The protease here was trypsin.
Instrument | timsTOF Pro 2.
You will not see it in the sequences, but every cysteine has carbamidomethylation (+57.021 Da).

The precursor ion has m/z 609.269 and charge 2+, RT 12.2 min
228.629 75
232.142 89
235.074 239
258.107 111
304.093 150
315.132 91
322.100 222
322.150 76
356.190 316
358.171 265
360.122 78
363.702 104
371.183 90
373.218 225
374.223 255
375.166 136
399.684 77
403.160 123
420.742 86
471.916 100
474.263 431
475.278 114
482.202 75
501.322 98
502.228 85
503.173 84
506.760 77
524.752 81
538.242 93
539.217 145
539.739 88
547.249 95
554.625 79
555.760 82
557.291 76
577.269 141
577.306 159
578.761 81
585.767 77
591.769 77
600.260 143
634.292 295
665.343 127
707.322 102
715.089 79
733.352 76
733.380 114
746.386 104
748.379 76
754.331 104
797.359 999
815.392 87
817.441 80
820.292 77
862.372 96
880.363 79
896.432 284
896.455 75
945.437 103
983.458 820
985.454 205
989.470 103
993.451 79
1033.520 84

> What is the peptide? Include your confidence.
  SM[Oxidation]SVYCTPTR | 0.99

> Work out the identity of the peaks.
373.218 y3
474.263 y4
634.292 y5
797.359 y6
896.432 y7
983.458 y8
235.074 b2
356.190 y3-NH3
258.107 b3-CH4SO
304.093 b3-H2O
403.160 b4-H2O
577.269 precursor-CH4SO(2+)
600.260 precursor-H2O(2+)

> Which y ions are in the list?
y3, y4, y5, y6, y7 and y8.

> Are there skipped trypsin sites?
No, none.